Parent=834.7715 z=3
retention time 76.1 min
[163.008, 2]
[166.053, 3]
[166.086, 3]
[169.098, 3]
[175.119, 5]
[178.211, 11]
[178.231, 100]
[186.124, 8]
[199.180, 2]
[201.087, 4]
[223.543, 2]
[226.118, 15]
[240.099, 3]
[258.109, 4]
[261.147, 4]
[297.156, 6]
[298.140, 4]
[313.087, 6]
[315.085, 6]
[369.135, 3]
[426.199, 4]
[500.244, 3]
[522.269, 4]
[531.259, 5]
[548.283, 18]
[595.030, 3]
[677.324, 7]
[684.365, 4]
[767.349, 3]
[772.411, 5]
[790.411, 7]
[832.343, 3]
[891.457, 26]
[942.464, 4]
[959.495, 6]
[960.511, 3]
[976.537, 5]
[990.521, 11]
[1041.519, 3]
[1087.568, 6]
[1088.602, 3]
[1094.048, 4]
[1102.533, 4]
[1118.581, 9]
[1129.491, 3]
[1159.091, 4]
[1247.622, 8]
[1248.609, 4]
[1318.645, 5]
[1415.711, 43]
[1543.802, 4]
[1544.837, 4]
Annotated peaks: 175.119 is y1, 226.118 is y3^2+, 548.283 is y4, 677.324 is y5, 790.411 is y6, 891.457 is y7, 990.521 is y8, 1118.581 is y9, 1247.622 is y10, 1318.645 is y11, 1415.711 is y12, 1543.802 is y13, 772.411 is y13^2+, 1102.533 is y18^2+, 1159.091 is y19^2+, 186.124 is b1, 684.365 is b5, 959.495 is b7, 1087.568 is b8, 531.259 is y4-NH3, 1094.048 is y18-NH3^2+, 942.464 is b7-NH3, 169.098 is internal-PA, 201.087 is internal-AE, 240.099 is internal-QE-H2O, 258.109 is internal-QE, 298.140 is internal-PAE, 426.199 is internal-PAEQ
Best candidate: [Carbamidomethyl]-KLQQEQFKPAEQVTLEPFER
Estimated probability: 80%
Lower-ranked matches: K[Carbamidomethyl]LQQEQFKPAEQVTLEPFER (10%)
Measured neutral mass: 2501.293 Da

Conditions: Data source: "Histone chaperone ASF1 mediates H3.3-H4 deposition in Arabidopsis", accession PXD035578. Source species: Arabidopsis thaliana. Co-immunoprecipitation of epitope-tagged ASF1 from young inflorescences; urea digestion with Lys-C and trypsin; C18 desalting; 140 min nano-LC gradient on an in-house ReproSil C18 column; Orbitrap Fusion/Lumos MS/MS. The sample: strain: Col-0; method: IP-MS, 140 min gradient, Orbitrap. Enzyme: trypsin. The data were collected using HCD fragmentation.